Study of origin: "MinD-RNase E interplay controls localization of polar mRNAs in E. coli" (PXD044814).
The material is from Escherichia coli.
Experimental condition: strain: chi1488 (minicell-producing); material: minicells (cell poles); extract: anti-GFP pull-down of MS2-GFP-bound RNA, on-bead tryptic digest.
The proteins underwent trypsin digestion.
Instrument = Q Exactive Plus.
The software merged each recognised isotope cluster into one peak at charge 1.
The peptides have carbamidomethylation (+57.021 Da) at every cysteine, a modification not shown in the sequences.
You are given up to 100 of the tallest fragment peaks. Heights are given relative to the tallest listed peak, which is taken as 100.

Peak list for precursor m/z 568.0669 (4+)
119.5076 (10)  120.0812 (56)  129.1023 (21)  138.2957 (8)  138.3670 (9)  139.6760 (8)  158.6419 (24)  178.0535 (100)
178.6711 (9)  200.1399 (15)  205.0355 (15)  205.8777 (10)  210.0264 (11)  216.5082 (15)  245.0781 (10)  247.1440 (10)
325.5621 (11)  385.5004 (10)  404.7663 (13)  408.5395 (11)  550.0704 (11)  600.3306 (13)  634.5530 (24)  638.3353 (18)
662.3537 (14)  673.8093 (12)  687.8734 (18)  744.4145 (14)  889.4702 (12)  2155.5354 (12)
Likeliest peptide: KPELDAKLVADSITSQLERR
Confidence: weak, 60%
Fragment annotation: 638.3353: y11^2+, 687.8734: y12^2+, 744.4145: y13^2+, 889.4702: y7